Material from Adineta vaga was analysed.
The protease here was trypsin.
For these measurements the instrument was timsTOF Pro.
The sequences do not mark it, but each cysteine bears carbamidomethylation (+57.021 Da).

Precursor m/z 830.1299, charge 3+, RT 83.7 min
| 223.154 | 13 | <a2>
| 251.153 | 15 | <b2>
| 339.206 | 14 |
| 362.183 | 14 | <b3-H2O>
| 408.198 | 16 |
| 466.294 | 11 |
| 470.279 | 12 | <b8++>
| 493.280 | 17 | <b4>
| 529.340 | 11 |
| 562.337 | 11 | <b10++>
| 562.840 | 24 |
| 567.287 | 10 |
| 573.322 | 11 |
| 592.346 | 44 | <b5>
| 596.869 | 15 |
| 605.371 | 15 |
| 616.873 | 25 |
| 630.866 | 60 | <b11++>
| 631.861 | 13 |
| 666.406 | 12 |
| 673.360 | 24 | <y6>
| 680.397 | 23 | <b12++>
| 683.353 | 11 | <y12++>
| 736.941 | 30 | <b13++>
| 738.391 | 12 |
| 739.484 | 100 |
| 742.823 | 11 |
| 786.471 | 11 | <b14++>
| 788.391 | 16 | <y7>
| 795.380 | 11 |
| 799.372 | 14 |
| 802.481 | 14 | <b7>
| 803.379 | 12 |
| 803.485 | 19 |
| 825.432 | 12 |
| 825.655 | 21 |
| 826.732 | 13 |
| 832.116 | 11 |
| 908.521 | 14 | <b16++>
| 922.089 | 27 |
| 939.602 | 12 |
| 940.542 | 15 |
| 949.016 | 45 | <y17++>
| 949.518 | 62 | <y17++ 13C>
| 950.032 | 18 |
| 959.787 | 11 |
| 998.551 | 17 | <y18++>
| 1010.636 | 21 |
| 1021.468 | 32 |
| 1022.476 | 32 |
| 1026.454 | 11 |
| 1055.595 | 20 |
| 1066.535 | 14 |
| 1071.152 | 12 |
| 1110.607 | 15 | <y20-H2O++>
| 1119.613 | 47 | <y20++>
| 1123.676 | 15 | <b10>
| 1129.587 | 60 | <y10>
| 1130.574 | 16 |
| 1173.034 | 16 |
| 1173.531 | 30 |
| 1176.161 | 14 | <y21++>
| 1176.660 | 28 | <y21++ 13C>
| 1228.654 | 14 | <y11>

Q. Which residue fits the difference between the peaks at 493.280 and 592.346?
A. Delta = 99.066; match: valine (V) (residue mass 99.068).

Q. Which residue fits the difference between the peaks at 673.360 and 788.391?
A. The observed gap, 115.031, agrees with the residue mass of aspartate (D), 115.027.

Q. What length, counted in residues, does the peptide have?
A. It contains 22 residues.

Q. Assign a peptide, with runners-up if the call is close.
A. HIELVPLHLAHVLVEDEQGLAR - 0.99
Further peaks fit a co-eluting peptide: ALSAMGLHSPTPIQAATVPIALLGR (3+), giving y7 = 739.48; y9 = 939.60; y10 = 1010.64; b11 = 1066.54